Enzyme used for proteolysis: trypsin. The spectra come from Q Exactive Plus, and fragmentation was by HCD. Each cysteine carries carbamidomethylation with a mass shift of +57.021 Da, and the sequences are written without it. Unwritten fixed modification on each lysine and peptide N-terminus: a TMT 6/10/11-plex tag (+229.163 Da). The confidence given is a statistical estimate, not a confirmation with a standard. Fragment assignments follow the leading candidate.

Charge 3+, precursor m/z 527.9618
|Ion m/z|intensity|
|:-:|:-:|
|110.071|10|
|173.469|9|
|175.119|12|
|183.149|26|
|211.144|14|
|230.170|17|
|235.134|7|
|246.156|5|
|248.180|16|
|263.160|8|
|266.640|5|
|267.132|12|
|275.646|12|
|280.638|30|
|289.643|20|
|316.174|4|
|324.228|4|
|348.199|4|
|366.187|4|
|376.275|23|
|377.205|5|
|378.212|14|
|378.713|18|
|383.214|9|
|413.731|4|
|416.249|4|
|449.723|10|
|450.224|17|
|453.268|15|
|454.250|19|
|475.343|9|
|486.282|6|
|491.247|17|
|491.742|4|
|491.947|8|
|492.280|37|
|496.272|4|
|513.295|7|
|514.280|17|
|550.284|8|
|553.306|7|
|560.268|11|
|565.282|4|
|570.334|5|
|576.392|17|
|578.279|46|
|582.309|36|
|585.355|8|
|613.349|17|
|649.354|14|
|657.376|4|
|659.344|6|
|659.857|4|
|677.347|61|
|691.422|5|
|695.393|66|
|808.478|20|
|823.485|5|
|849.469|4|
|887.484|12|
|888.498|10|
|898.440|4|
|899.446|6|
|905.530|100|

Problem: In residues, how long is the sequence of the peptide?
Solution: It contains 12 residues.

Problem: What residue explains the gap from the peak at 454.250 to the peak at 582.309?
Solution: The difference is 128.059, which corresponds to glutamine (Q), residue mass 128.059.

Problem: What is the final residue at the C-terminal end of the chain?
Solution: Arginine, R.

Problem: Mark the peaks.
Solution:
- y1+ +R, 175.119
- y2+ +A, 246.156
- y3+ +H, 383.214
- y4+ +A, 454.250
- y5+ +Q, 582.309
- y6+ +L, 695.393
- y6++, 348.199
- y7+ +I, 808.478
- y8+ +P, 905.530
- y8++, 453.268
- b1+ +M[Oxidation], 377.205
- b2+ +N, 491.247
- b3+ +S, 578.279
- b4+ +V, 677.347
- b6+ +PI, 887.484
- y3-NH3+, 366.187
- y5-NH3+, 565.282
- y8-NH3+, 888.498
- b3-CH4SO+, 514.280
- b3-H2O+, 560.268
- b4-CH4SO+, 613.349
- b6-CH4SO+, 823.485
- b10-H2O++, 659.857
- a3+, 550.284
- a4+, 649.354
- internal PI-CO, 183.149
- internal PI, 211.144
- internal PIL, 324.228
- imm(H), 110.071
- cleaved tag, 230.170

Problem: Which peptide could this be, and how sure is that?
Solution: M[Oxidation]NSVPILQAHAR
Certainty: very high
Not ruled out: none in contention

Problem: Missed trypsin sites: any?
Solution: No site was missed.

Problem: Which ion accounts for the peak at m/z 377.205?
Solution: What appears at m/z 377.205 is b1+, namely the first residue (M), charge 1+.

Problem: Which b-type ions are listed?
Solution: b1, b2, b3, b4 and b6.

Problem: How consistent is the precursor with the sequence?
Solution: The calculated value is m/z 527.9626, and the resulting error is -1.5 ppm.